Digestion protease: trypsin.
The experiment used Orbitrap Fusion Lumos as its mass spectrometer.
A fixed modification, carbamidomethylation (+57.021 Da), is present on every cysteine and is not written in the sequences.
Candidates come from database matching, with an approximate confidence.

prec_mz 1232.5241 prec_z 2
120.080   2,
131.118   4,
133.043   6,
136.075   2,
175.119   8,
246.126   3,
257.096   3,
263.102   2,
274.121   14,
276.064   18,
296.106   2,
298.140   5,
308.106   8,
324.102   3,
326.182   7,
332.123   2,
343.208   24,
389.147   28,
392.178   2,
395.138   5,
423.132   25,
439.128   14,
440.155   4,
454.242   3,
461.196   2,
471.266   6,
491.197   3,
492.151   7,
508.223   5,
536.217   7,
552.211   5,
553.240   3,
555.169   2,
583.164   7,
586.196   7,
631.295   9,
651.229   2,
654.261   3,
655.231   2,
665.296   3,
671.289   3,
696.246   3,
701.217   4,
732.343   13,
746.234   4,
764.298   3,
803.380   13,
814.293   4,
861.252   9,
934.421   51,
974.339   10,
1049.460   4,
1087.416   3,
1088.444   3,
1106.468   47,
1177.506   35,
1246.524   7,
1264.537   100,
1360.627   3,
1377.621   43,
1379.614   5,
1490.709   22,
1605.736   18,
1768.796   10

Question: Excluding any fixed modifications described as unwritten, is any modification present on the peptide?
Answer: The answer is no.

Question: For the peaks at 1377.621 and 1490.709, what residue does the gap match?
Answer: The separation is 113.088, consistent with leucine or isoleucine (L/I) at residue mass 113.084.

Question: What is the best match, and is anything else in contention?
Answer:
1) ICDFCYDLLSAGDMATCQPAR [99%]

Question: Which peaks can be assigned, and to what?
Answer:
imm. F	120.080
imm. C(cam)	133.043
imm. Y	136.075
y1	175.119
a2	246.126
int DF	263.102
b2	274.121
int CD	276.064
int CY-CO	296.106
int FC	308.106
int CY	324.102
y3-NH3	326.182
y3	343.208
b3	389.147
int YDL	392.178
int CDF	423.132
int CYD	439.128
y4-NH3	454.242
y4	471.266
a4	508.223
b4	536.217
int CYDL	552.211
int CDFC	583.164
int DFCY	586.196
y5	631.295
b5	696.246
y6	732.343
y7	803.380
y8	934.421
b7	974.339
b8	1087.416
y10	1106.468
y11	1177.506
y12-H2O	1246.524
y12	1264.537
y13	1377.621
y14	1490.709
y15	1605.736
y16	1768.796

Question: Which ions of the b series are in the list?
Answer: b2, b3, b4, b5, b7 and b8.

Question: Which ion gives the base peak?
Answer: m/z 1264.537 is identified as y12, representing the last 12 residues (SAGDMATCQPAR), charge 1+.